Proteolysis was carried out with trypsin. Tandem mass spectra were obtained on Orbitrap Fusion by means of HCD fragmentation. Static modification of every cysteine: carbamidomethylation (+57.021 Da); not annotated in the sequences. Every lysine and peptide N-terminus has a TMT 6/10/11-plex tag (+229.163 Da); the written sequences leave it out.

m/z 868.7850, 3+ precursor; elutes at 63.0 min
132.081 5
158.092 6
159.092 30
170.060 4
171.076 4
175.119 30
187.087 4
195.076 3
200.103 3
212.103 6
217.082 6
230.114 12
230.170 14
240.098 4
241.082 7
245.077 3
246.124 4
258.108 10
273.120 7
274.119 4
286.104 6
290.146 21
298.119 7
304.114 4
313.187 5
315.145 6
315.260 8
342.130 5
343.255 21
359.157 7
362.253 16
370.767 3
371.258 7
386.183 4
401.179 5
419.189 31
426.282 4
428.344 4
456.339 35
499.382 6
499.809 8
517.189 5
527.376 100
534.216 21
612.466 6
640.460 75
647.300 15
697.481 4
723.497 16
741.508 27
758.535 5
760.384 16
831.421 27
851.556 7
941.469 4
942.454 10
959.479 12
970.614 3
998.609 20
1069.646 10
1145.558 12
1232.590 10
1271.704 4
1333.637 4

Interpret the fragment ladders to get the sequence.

The precursor m/z of 868.7850 at charge 3+ translates to a neutral mass of 2603.333 Da.

y ladder, starting at 19.018 for water plus a proton, read from the C-terminus:
y1 175.119: +156.101 = R
y2 290.146: +115.027 = D
y3 419.189: +129.043 = E
y4 534.216: +115.027 = D
y5 647.300: +113.084 = L/I
y6 760.384: +113.084 = L/I
y7 831.421: +71.037 = A
y8 959.479: +128.058 = Q
y9 1145.558: +186.079 = W
y10 1232.590: +87.032 = S
y11 1333.637: +101.047 = T
Last y ion to MH+: 1270.70 = an open gap

b ions: N-terminus first, starting mass one proton (1.007):
b1 343.255: +342.248 = L/I with the terminal +229.16
b2 456.339: +113.084 = L/I
b3 527.376: +71.037 = A
b4 640.460: +113.084 = L/I
b5 741.508: +101.048 = T
b7 998.609: +257.101 = a gap that could be A + W, or C(+57.02) + P, or E + Q
b8 1069.646: +71.037 = A
b10 1271.704: +202.058 = a gap that could be A + M, or D + S

These steps get as far as LLALT{257.101}A{202.058}TSWQALLDEDR, leaving the gaps open. L stands for leucine or isoleucine, which have the same mass.

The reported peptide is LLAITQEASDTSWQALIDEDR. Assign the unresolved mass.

257.101: QE, 257.101 by calculation
202.058: SD, 202.059 by calculation
Peptide mass: 2603.328 Da (calculated).

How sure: 0.99
Peak identities:
m/z 175.119: y1+
m/z 290.146: y2+
m/z 419.189: y3+
m/z 534.216: y4+
m/z 647.300: y5+
m/z 760.384: y6+
m/z 831.421: y7+
m/z 959.479: y8+
m/z 1145.558: y9+
m/z 1232.590: y10+
m/z 1333.637: y11+
m/z 343.255: b1+
m/z 456.339: b2+
m/z 527.376: b3+
m/z 640.460: b4+
m/z 741.508: b5+
m/z 998.609: b7+
m/z 1069.646: b8+
m/z 1271.704: b10+
m/z 158.092: y1-NH3+
m/z 273.120: y2-NH3+
m/z 401.179: y3-H2O+
m/z 517.189: y4-NH3+
m/z 315.145: y5-H2O++
m/z 941.469: y8-H2O+
m/z 942.454: y8-NH3+
m/z 723.497: b5-H2O+
m/z 851.556: b6-H2O+
m/z 315.260: a1+
m/z 428.344: a2+
m/z 499.382: a3+
m/z 612.466: a4+
m/z 970.614: a7+
m/z 200.103: int QA
m/z 212.103: int TQ-H2O
m/z 217.082: int DT
m/z 230.114: int TQ
m/z 240.098: int QE-H2O
m/z 245.077: int DE
m/z 246.124: int SW-CO
m/z 258.108: int QE
m/z 274.119: int SW
m/z 286.104: int SDT-H2O
m/z 304.114: int SDT
m/z 313.187: int QAL
m/z 359.157: int TQE
m/z 386.183: int WQA
m/z 159.092: W immonium
m/z 230.170: whole tag